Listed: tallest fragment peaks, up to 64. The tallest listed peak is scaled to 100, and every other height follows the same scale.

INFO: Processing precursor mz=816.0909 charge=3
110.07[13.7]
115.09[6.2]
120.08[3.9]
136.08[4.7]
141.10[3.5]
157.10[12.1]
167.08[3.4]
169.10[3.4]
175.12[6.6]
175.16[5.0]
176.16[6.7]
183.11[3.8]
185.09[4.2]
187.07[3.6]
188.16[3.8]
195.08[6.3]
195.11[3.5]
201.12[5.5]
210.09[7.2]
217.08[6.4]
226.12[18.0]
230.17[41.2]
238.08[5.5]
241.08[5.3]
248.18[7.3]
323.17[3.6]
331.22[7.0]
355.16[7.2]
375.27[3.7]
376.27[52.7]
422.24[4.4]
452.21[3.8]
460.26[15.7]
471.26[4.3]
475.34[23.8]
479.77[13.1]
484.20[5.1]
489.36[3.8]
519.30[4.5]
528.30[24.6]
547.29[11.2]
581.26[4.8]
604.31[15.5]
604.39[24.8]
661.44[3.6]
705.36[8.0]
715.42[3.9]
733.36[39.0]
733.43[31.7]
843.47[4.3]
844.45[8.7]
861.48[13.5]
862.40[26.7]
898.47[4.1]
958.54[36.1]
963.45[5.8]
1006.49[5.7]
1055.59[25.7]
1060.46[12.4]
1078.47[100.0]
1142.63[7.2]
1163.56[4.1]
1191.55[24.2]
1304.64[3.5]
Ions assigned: 376.27 y1 +K(tmt); 475.34 y2 +V; 604.39 y3 +E; 733.43 y4 +E; 861.48 y5 +Q; 958.54 y6 +P; 479.77 y6++; 1055.59 y7 +P; 528.30 y7++; 1142.63 y8 +S; 331.22 b1 +(tmt)-T; 460.26 b2 +E; 547.29 b3 +S; 604.31 b4 +G; 733.36 b5 +E; 862.40 b6 +E; 963.45 b7 +T; 1078.47 b8 +D; 1191.55 b9 +L; 1304.64 b10 +I; 715.42 y4-H2O; 843.47 y5-H2O; 844.45 y5-NH3; 422.24 y5-H2O++; 471.26 y6-NH3++; 1060.46 b8-H2O; 519.30 a3; 705.36 a5; 1163.56 a9; 157.10 SP-CO internal; 167.08 SP-H2O internal; 183.11 IS-H2O internal; 185.09 SP internal; 187.07 GE internal; 195.11 PP internal; 201.12 IS internal; 217.08 ES internal; 226.12 PQ internal; 323.17 PPQ internal; 355.16 PQE internal; 452.21 PPQE internal; 484.20 PQEE internal; 581.26 PPQEE internal; 230.17 whole tag
Hits:
1. (tmt)-TESGEETDLISPPQEEVK(tmt), probability 99%
Mods: a TMT 6/10/11-plex tag on the N-terminus and a TMT 6/10/11-plex tag on K18; Elemental formula: C99[13C]8H174N22[15N]2O40; Explained intensity: 86%; Organism: Homo sapiens; Measured neutral mass: 2445.251 Da; Stretches of unproven order: none

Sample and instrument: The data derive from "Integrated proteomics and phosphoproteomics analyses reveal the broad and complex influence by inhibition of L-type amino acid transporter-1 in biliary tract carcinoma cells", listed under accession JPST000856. Organism of origin: Homo sapiens. The sample: strain: KKU-213; material: biliary tract cancer cells; extract: whole proteome. Peptides were produced with trypsin as the protease. Recorded on Q Exactive.